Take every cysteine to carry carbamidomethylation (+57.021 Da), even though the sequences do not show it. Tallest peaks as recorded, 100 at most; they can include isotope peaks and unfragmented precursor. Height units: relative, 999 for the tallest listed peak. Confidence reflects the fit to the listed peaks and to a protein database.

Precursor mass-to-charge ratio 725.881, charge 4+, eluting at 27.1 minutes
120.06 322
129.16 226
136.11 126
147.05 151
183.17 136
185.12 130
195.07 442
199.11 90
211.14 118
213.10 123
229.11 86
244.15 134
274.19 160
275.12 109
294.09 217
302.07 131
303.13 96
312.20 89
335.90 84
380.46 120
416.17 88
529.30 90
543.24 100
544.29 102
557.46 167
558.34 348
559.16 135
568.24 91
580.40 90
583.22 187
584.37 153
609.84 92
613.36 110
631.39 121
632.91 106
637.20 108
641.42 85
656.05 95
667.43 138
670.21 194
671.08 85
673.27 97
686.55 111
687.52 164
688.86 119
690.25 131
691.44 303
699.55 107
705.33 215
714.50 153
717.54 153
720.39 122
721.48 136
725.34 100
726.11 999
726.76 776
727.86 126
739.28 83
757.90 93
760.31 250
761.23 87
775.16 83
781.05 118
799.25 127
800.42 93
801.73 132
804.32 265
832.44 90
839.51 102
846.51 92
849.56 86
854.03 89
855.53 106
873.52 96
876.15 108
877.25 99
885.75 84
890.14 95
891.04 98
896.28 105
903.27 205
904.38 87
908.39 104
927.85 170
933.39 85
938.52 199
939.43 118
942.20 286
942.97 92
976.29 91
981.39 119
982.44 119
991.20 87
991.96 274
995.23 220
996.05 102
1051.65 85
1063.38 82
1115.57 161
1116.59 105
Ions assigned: 312.20 is y(2); 583.22 is y(5); 670.21 is y(6); 799.25 is y(7); 846.51 is y(15)++; 890.14 is y(16)++; 568.24 is b(5); 667.43 is b(6); 832.44 is b(15)++; 938.52 is b(17)++; 995.23 is b(18)++; 1051.65 is b(19)++; 294.09 is y(2)-H2O; 721.48 is precursor-H2O++++; 120.06 is immonium F; 671.08 is y(6) isotope
Ranked matches: {"VRPQSVVENLSLGHFPDLLESPSSHR": 0.99}
Modifications: none
Molecular formula: C127H202N38O40
Theoretical neutral mass: 2899.4941 Da
Explained intensity: 16%
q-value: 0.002
Protein: Leucine-rich repeat, isoform F (LRR, A0A0B4KEE7)
Position in protein: 948-973
Organism: Drosophila melanogaster
Neutral mass: 2899.495 Da
Order taken from the database: V1-S5, V7-L10, L12-F15, P16-D17, P22-S24, H25-R26

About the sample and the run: Species listed for the study: Drosophila melanogaster and Homo sapiens. The digestion used trypsin. The peptides were measured on Orbitrap Fusion. Fragments were measured at unit resolution, so match them within 0.5 m/z.